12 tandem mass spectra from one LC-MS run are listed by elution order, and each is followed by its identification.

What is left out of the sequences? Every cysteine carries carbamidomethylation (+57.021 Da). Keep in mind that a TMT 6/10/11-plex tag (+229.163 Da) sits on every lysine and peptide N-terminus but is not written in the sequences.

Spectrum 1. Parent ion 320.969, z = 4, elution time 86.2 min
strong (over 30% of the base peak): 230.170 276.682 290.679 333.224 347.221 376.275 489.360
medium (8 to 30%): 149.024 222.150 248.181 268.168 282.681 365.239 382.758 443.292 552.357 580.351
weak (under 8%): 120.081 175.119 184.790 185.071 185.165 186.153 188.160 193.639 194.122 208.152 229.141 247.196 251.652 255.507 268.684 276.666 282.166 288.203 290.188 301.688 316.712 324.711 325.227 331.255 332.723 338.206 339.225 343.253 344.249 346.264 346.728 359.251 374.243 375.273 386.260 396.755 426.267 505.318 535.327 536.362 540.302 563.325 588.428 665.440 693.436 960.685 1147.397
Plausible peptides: {"RGHLVIK": "probable, 90%", "RGHLVLK": "unlikely, 5%"}
The sequence fits with Ile and with Leu.
Chemical formula: C53[13C]8H107N15[15N]2O12
Calculated mass: 1279.8494 Da
Bonds covered: 6 of 6
Measured neutral mass: 1279.847 Da
Peaks accounted for (first sequence):
m/z 193.639: b(1)++
m/z 194.122: b(3)+++
m/z 222.150: b(2)++
m/z 230.170: cleaved tag
m/z 282.166: b(3)-NH3++
m/z 290.679: b(3)++
m/z 316.712: parent-NH3++++
m/z 347.221: b(4)++
m/z 359.251: y(1)-NH3
m/z 376.275: y(1)
m/z 396.755: b(5)++
m/z 426.267: b(2)-NH3
m/z 443.292: b(2)
m/z 489.360: y(2)
m/z 552.357: a(3)
m/z 563.325: b(3)-NH3
m/z 580.351: b(3)
m/z 588.428: y(3)
m/z 665.440: a(4)
m/z 693.436: b(4)

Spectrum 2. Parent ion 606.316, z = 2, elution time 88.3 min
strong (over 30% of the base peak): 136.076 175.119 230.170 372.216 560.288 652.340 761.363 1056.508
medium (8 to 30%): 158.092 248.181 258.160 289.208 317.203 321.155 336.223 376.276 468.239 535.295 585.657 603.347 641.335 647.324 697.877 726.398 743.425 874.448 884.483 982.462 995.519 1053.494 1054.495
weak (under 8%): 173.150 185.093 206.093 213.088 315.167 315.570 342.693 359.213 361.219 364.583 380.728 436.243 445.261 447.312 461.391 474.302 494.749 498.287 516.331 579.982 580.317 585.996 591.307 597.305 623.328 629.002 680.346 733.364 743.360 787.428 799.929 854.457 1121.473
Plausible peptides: {"SAGDSNIYR": "confident, 99%"}
Chemical formula: C48[13C]4H83N14[15N]O18
Calculated mass: 1210.6145 Da
Bonds covered: 7 of 8
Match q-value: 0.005
Protein match: Isoform 3 of Actin-binding LIM protein 3 (ABLIM3, O94929-3)
Measured neutral mass: 1210.617 Da
Peaks accounted for:
m/z 136.076: imm. Y
m/z 158.092: y(1)-NH3
m/z 175.119: y(1)
m/z 230.170: cleaved tag
m/z 289.208: a(1)
m/z 315.167: int. SNI
m/z 317.203: b(1)
m/z 321.155: y(2)-NH3
m/z 445.261: b(3)
m/z 560.288: b(4)
m/z 597.305: parent-H2O++
m/z 647.324: b(5)
m/z 652.340: y(5)
m/z 733.364: a(6)
m/z 761.363: b(6)
m/z 874.448: b(7)

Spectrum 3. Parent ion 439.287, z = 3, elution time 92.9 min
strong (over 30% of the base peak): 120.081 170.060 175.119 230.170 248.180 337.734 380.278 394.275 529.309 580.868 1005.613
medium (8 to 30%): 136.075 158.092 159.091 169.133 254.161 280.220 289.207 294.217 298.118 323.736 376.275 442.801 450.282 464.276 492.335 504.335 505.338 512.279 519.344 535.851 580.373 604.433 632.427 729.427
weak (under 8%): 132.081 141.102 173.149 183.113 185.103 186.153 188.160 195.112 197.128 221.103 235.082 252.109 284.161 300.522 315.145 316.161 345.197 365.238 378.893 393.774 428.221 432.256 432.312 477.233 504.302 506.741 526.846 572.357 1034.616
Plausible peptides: {"KSIPVSAR": "confident, 99%"}
Chemical formula: C53[13C]8H108N14[15N]2O15
Calculated mass: 1314.8389 Da
Bonds covered: 7 of 7
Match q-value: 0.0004
Protein match: Tenascin (TNC, P24821)
Measured neutral mass: 1314.839 Da
Peaks accounted for:
m/z 158.092: y(1)-NH3
m/z 175.119: y(1)
m/z 230.170: cleaved tag
m/z 284.161: int. PVS
m/z 294.217: b(1)++
m/z 316.161: y(3)-NH3
m/z 337.734: b(2)++
m/z 394.275: b(3)++
m/z 432.256: y(4)
m/z 442.801: b(4)++
m/z 492.335: b(5)++
m/z 512.279: y(5)-NH3
m/z 526.846: b(6)-H2O++
m/z 529.309: y(5)
m/z 535.851: b(6)++
m/z 729.427: y(7)

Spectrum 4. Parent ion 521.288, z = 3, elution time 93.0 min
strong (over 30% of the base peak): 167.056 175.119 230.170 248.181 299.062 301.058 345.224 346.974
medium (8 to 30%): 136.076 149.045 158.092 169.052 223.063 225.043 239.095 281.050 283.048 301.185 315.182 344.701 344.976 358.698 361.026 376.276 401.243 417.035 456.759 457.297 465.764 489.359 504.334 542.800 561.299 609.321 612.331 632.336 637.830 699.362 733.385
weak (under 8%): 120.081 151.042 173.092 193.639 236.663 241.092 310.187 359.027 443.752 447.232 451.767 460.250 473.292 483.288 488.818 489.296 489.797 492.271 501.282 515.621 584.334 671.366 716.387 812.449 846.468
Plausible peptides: {"RNESLTATDGLR": "confident, 99%"}
Chemical formula: C61[13C]4H113N20[15N]O23
Calculated mass: 1560.8423 Da
Bonds covered: 10 of 11
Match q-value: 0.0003
Protein match: SH3 and PX domain-containing protein 2A (SH3PXD2A, Q5TCZ1)
Measured neutral mass: 1560.842 Da
Peaks accounted for:
m/z 158.092: y(1)-NH3
m/z 175.119: y(1)
m/z 193.639: b(1)++
m/z 230.170: cleaved tag
m/z 315.182: b(3)++
m/z 345.224: y(3)
m/z 358.698: b(4)++
m/z 456.759: b(6)-H2O++
m/z 460.250: y(4)
m/z 465.764: b(6)++
m/z 483.288: b(2)-NH3
m/z 501.282: b(7)++
m/z 542.800: b(8)-H2O++
m/z 561.299: y(5)
m/z 609.321: b(9)++
m/z 612.331: b(3)-NH3
m/z 632.336: y(6)
m/z 637.830: b(10)++
m/z 699.362: b(4)-NH3
m/z 716.387: b(4)
m/z 733.385: y(7)
m/z 812.449: b(5)-NH3
m/z 846.468: y(8)

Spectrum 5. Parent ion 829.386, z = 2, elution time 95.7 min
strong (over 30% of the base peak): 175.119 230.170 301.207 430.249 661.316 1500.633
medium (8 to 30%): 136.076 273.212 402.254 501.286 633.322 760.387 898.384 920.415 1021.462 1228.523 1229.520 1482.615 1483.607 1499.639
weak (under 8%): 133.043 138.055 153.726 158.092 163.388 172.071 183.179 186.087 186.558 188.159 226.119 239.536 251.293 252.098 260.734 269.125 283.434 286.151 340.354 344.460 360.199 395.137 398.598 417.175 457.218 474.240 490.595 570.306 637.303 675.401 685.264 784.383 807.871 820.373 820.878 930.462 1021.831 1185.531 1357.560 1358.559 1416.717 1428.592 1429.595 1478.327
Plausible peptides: {"AEACVCTYNGQR": "confident, 99%"}
Chemical formula: C64[13C]4H109N20[15N]O23S2
Calculated mass: 1656.7551 Da
Bonds covered: 10 of 11
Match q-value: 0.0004
Protein match: Mucin-5AC (MUC5AC, P98088)
Measured neutral mass: 1656.757 Da
Peaks accounted for:
m/z 133.043: imm. C(cam)
m/z 136.076: imm. Y
m/z 158.092: y(1)-NH3
m/z 172.071: int. NG
m/z 175.119: y(1)
m/z 186.087: int. GQ
m/z 230.170: cleaved tag
m/z 273.212: a(1)
m/z 286.151: y(2)-NH3
m/z 301.207: b(1)
m/z 360.199: y(3)
m/z 402.254: a(2)
m/z 430.249: b(2)
m/z 457.218: y(4)-NH3
m/z 474.240: y(4)
m/z 501.286: b(3)
m/z 633.322: a(4)
m/z 637.303: y(5)
m/z 661.316: b(4)
m/z 760.387: b(5)
m/z 820.373: parent-H2O++
m/z 820.878: parent-NH3++
m/z 898.384: y(7)
m/z 920.415: b(6)
m/z 1021.462: b(7)
m/z 1228.523: y(10)
m/z 1357.560: y(11)
m/z 1358.559: y(11) iso1

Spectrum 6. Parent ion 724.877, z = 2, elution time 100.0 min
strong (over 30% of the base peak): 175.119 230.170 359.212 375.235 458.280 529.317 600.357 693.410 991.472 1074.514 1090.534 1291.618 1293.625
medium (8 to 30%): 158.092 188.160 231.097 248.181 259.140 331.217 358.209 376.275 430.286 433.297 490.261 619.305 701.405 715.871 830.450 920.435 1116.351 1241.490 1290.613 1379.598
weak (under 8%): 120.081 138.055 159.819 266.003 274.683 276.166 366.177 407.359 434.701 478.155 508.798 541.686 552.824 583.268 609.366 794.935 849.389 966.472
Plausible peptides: {"EVAATEEDVTR": "confident, 99%"}
Chemical formula: C57[13C]4H102N15[15N]O24
Calculated mass: 1447.7357 Da
Bonds covered: 10 of 10
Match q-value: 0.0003
Protein match: LIM domain only protein 7 (LMO7, Q8WWI1)
Measured neutral mass: 1447.739 Da
Peaks accounted for:
m/z 158.092: y(1)-NH3
m/z 175.119: y(1)
m/z 230.170: cleaved tag
m/z 231.097: int. TE
m/z 259.140: y(2)-NH3
m/z 276.166: y(2)
m/z 331.217: a(1)
m/z 358.209: y(3)-NH3
m/z 359.212: b(1)
m/z 375.235: y(3)
m/z 430.286: a(2)
m/z 458.280: b(2)
m/z 490.261: y(4)
m/z 529.317: b(3)
m/z 600.357: b(4)
m/z 619.305: y(5)
m/z 701.405: b(5)
m/z 715.871: parent-H2O++
m/z 830.450: b(6)
m/z 849.389: y(7)
m/z 920.435: y(8)
m/z 991.472: y(9)
m/z 1074.514: b(8)
m/z 1090.534: y(10)

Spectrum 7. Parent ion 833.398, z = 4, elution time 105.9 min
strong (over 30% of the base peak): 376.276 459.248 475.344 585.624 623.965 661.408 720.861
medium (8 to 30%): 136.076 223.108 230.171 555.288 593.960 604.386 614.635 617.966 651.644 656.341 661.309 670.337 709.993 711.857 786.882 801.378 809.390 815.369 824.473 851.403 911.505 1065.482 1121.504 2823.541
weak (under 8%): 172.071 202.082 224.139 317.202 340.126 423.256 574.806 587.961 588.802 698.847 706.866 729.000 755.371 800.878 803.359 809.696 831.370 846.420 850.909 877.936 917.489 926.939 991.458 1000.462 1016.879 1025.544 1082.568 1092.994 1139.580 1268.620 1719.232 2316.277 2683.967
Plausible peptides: {"SVTREDTGTYTCM(+15.99)VSEEGGNSYGEVK": "probable, 90%"}
Chemical formula: C132[13C]8H222N34[15N]2O53S2
Calculated mass: 3329.5433 Da
Bonds covered: 15 of 25
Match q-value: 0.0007
Protein match: Junctional adhesion molecule A (F11R, Q9Y624)
Measured neutral mass: 3329.563 Da
Peaks accounted for:
m/z 136.076: imm. Y
m/z 172.071: int. GN
m/z 202.082: int. NS
m/z 230.171: cleaved tag
m/z 317.202: b(1)
m/z 376.276: y(1)
m/z 459.248: b(6)++
m/z 475.344: y(2)
m/z 588.802: b(9)++
m/z 604.386: y(3)
m/z 661.408: y(4)
m/z 670.337: b(10)++
m/z 711.857: b(11)-H2O++
m/z 720.861: b(11)++
m/z 800.878: b(12)++
m/z 824.473: y(5)
m/z 911.505: y(6)
m/z 917.489: b(6)
m/z 1025.544: y(7)
m/z 1082.568: y(8)
m/z 1139.580: y(9)

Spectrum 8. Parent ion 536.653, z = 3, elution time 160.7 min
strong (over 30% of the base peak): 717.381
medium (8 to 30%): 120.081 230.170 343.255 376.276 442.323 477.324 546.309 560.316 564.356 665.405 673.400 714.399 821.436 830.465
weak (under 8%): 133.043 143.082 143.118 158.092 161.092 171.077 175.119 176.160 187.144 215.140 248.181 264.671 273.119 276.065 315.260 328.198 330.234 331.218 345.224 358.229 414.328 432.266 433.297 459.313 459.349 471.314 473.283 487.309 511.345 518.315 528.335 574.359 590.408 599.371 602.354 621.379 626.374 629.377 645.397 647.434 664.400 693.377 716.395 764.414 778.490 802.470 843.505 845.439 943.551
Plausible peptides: {"LVCDLITSTK": "confident, 99%"}
Chemical formula: C65[13C]8H128N14[15N]2O21S
Calculated mass: 1606.9370 Da
Bonds covered: 9 of 9
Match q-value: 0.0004
Protein match: Inositol 1,4,5-trisphosphate-gated calcium channel ITPR3 (ITPR3, Q14573)
Measured neutral mass: 1606.937 Da
Peaks accounted for:
m/z 133.043: imm. C(cam)
m/z 187.144: int. IT-CO
m/z 215.140: int. IT
m/z 230.170: cleaved tag
m/z 276.065: int. CD
m/z 315.260: a(1)
m/z 343.255: b(1)
m/z 376.276: y(1)
m/z 414.328: a(2)
m/z 442.323: b(2)
m/z 459.313: y(2)-H2O
m/z 477.324: y(2)
m/z 564.356: y(3)
m/z 574.359: a(3)
m/z 602.354: b(3)
m/z 665.405: y(4)
m/z 717.381: b(4)
m/z 778.490: y(5)
m/z 802.470: a(5)
m/z 830.465: b(5)
m/z 943.551: b(6)
Probably mixed in: TTNFAGILSQGLR [z=3] - y(1) 175.119, y(3) 345.224, b(2) 432.266, y(4) 473.283, b(3) 546.309, y(5) 560.316, y(6) 673.400, b(4) 693.377, b(5) 764.414, b(6) 821.436, y(8) 843.505

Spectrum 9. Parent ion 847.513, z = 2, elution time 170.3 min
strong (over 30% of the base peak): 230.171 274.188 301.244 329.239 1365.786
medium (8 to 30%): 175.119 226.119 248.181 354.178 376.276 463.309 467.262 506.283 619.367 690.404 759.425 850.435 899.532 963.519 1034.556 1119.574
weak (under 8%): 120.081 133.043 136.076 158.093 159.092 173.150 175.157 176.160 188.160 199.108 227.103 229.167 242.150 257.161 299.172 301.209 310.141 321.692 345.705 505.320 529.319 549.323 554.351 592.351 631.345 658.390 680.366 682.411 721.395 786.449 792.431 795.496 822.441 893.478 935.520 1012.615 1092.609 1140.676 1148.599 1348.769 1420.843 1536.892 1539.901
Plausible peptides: {"VPQQILQGLVDVR": "confident, 99%"}
Chemical formula: C73[13C]4H133N20[15N]O21
Calculated mass: 1693.0089 Da
Bonds covered: 8 of 12
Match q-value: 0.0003
Protein match: Monoacylglycerol lipase ABHD6 (ABHD6, Q9BV23)
Measured neutral mass: 1693.011 Da
Peaks accounted for:
m/z 158.093: y(1)-NH3
m/z 175.119: y(1)
m/z 230.171: cleaved tag
m/z 257.161: y(2)-NH3
m/z 274.188: y(2)
m/z 299.172: int. LQG
m/z 301.244: a(1)
m/z 329.239: b(1)
m/z 354.178: int. PQQ
m/z 467.262: int. PQQI
m/z 554.351: b(3)
m/z 658.390: y(6)
m/z 682.411: b(4)
m/z 786.449: y(7)
m/z 795.496: b(5)
m/z 899.532: y(8)
m/z 1012.615: y(9)
m/z 1140.676: y(10)
m/z 1348.769: y(12)-NH3
m/z 1365.786: y(12)
m/z 1420.843: b(11)
Probably mixed in: FELACLANLCPETAEESK [z=3] - y(1) 376.276, y(2) 463.309, b(2) 506.283, y(3) 592.351, b(3) 619.367, b(4) 690.404, y(4) 721.395, y(5) 792.431, b(5) 850.435, y(6) 893.478, b(6) 963.519, b(7) 1034.556, y(8) 1119.574, b(8) 1148.599

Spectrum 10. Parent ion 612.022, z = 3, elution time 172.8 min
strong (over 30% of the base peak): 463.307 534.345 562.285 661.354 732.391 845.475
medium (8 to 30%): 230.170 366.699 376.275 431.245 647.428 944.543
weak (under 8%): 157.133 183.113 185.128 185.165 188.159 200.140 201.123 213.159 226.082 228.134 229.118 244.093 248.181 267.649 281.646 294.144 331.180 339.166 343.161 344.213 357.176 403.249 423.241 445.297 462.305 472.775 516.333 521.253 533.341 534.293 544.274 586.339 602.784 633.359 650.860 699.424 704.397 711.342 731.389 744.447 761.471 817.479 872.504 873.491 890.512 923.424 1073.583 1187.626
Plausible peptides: {"NSMVALVENLASK": "confident, 99%"}
Chemical formula: C74[13C]8H142N18[15N]2O24S
Calculated mass: 1833.0436 Da
Bonds covered: 12 of 12
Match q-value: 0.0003
Protein match: Unconventional myosin-Ig (MYO1G, B0I1T2)
Measured neutral mass: 1833.044 Da
Peaks accounted for:
m/z 157.133: int. AL-CO
m/z 185.128: int. AL
m/z 185.165: int. LV-CO
m/z 200.140: int. NL-CO
m/z 201.123: int. VE-CO
m/z 213.159: int. LV
m/z 226.082: int. EN-H2O
m/z 228.134: int. NL
m/z 229.118: int. VE
m/z 230.170: cleaved tag
m/z 244.093: int. EN
m/z 339.166: int. ENL-H2O
m/z 343.161: int. VEN
m/z 344.213: b(1)
m/z 357.176: int. ENL
m/z 376.275: y(1)
m/z 403.249: a(2)
m/z 431.245: b(2)
m/z 445.297: y(2)-H2O
m/z 463.307: y(2)
m/z 516.333: y(3)-H2O
m/z 534.293: a(3)
m/z 534.345: y(3)
m/z 544.274: b(3)-H2O
m/z 562.285: b(3)
m/z 633.359: a(4)
m/z 647.428: y(4)
m/z 661.354: b(4)
m/z 704.397: a(5)
m/z 732.391: b(5)
m/z 744.447: y(5)-NH3
m/z 761.471: y(5)
m/z 817.479: a(6)
m/z 845.475: b(6)
m/z 872.504: y(6)-H2O
m/z 873.491: y(6)-NH3
m/z 890.512: y(6)
m/z 944.543: b(7)
m/z 1073.583: b(8)
m/z 1187.626: b(9)
Probably mixed in: DLQLVLPDYFPER [z=3] - b(3) 586.339, b(4) 699.424, y(5) 711.342, y(7) 923.424

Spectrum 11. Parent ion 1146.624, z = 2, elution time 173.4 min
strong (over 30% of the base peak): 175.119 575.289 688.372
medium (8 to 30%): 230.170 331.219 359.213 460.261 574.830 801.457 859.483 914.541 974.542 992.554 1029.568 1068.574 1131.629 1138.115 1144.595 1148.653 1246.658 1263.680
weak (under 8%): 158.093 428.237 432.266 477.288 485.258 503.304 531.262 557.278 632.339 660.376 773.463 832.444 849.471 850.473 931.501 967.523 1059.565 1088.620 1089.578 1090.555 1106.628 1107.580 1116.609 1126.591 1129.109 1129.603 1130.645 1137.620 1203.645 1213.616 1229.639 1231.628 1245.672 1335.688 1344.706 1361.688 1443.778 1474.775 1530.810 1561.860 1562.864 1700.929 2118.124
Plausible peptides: {"ETDLLLDDSLVSIFGNRR": "confident, 99%"}
Chemical formula: C97[13C]4H167N26[15N]O33
Calculated mass: 2291.2324 Da
Bonds covered: 14 of 17
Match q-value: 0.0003
Protein match: Peroxiredoxin-5, mitochondrial (PRDX5, P30044)
Measured neutral mass: 2291.233 Da
Peaks accounted for:
m/z 158.093: y(1)-NH3
m/z 175.119: y(1)
m/z 230.170: cleaved tag
m/z 331.219: y(2)
m/z 359.213: b(1)
m/z 428.237: y(3)-NH3
m/z 432.266: a(2)
m/z 460.261: b(2)
m/z 485.258: y(4)-NH3
m/z 557.278: b(3)-H2O
m/z 574.830: y(10)++
m/z 575.289: b(3)
m/z 632.339: y(11)++
m/z 660.376: a(4)
m/z 688.372: b(4)
m/z 773.463: a(5)
m/z 801.457: b(5)
m/z 832.444: y(7)-NH3
m/z 849.471: y(7)
m/z 850.473: y(15)-H2O++
m/z 859.483: y(15)++
m/z 914.541: b(6)
m/z 967.523: y(17)++
m/z 1029.568: b(7)
m/z 1059.565: b(17)++
m/z 1126.591: b(8)-H2O
m/z 1130.645: y(10)-H2O
m/z 1131.629: y(10)-NH3
m/z 1137.620: parent-H2O++
m/z 1138.115: parent-NH3++
m/z 1144.595: b(8)
m/z 1148.653: y(10)
m/z 1213.616: b(9)-H2O
m/z 1231.628: b(9)
m/z 1245.672: y(11)-H2O
m/z 1246.658: y(11)-NH3
m/z 1263.680: y(11)
m/z 1344.706: b(10)
m/z 1361.688: y(12)-NH3
m/z 1443.778: b(11)
m/z 1474.775: y(13)-NH3
m/z 1530.810: b(12)
m/z 1700.929: y(15)-NH3
m/z 2118.124: b(17)

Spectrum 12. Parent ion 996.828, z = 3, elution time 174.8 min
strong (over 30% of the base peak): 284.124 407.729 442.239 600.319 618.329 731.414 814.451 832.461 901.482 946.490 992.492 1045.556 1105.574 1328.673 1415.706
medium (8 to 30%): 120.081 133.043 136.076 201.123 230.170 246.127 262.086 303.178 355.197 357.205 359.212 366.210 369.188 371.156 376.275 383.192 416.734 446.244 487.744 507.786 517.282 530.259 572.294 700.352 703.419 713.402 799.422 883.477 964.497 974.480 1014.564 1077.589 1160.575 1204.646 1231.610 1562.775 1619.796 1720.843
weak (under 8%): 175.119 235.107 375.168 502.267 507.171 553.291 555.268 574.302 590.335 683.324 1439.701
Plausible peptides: {"ESATITCLVTGFSPADVFVQWM(+15.99)QR": "probable, 90%"}
Chemical formula: C130[13C]4H207N32[15N]O40S2
Calculated mass: 2987.4724 Da
Bonds covered: 11 of 23
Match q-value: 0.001
Measured neutral mass: 2987.462 Da
Peaks accounted for:
m/z 120.081: imm. F
m/z 133.043: imm. C(cam)
m/z 175.119: y(1)
m/z 230.170: cleaved tag
m/z 284.124: int. PAD
m/z 303.178: y(2)
m/z 359.212: b(1)
m/z 371.156: int. SPAD
m/z 375.168: int. ITC
m/z 383.192: int. PADV
m/z 446.244: b(2)
m/z 517.282: b(3)
m/z 530.259: int. PADVF
m/z 572.294: y(4)-CH4SO
m/z 590.335: a(4)
m/z 600.319: b(4)-H2O
m/z 618.329: b(4)
m/z 700.352: y(5)-CH4SO
m/z 703.419: a(5)
m/z 713.402: b(5)-H2O
m/z 731.414: b(5)
m/z 799.422: y(6)-CH4SO
m/z 814.451: b(6)-H2O
m/z 832.461: b(6)
m/z 946.490: y(7)-CH4SO
m/z 964.497: a(7)
m/z 974.480: b(7)-H2O
m/z 992.492: b(7)
m/z 1045.556: y(8)-CH4SO
m/z 1105.574: b(8)
m/z 1204.646: b(9)
m/z 1328.673: y(11)-CH4SO
m/z 1415.706: y(12)-CH4SO
m/z 1562.775: y(13)-CH4SO
m/z 1619.796: y(14)-CH4SO
m/z 1720.843: y(15)-CH4SO

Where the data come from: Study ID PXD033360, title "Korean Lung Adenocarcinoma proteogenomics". Sample from Homo sapiens. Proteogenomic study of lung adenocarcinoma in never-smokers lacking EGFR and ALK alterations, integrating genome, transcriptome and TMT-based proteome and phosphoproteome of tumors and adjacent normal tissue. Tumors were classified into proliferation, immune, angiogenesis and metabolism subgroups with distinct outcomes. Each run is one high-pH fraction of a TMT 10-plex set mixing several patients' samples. The sample: material: lung tissue; clinical group: never-smoker lung adenocarcinoma without EGFR or ALK alteration; extract: tryptic peptides, high-pH reversed-phase fraction, global proteome; fraction: 20. The protease here was trypsin. The instrument was Q Exactive, and the fragmentation method was HCD.